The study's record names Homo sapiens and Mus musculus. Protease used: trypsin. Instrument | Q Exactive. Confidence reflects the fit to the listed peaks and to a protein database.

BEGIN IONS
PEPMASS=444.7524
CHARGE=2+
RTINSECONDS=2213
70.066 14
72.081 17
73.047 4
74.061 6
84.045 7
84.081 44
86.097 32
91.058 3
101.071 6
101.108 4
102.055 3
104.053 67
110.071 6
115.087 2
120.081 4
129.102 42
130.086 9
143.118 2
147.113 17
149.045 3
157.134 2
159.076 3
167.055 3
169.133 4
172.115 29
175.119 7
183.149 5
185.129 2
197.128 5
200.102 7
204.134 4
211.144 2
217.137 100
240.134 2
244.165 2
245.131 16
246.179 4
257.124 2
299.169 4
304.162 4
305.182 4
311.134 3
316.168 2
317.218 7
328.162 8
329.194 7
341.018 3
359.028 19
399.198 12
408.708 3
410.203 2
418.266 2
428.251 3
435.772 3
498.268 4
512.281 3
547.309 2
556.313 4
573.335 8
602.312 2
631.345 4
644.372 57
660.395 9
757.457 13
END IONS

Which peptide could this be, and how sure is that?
{"MLAQQAVK": "99%"}

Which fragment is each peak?
147.113 -> y1; 246.179 -> y2; 317.218 -> y3; 573.335 -> y5; 644.372 -> y6; 757.457 -> y7; 245.131 -> b2; 316.168 -> b3; 129.102 -> y1-H2O; 130.086 -> y1-NH3; 428.251 -> y4-NH3; 556.313 -> y5-NH3; 217.137 -> a2; 157.134 -> internal-LA-CO; 185.129 -> internal-LA; 200.102 -> internal-AQ; 257.124 -> internal-QQ; 299.169 -> internal-QAV; 328.162 -> internal-AQQ; 399.198 -> internal-AQQA; 72.081 -> immonium V; 84.045 -> immonium Q-NH3; 84.081 -> immonium K-NH3; 86.097 -> immonium L/I; 101.071 -> immonium Q; 101.108 -> immonium K; 104.053 -> immonium M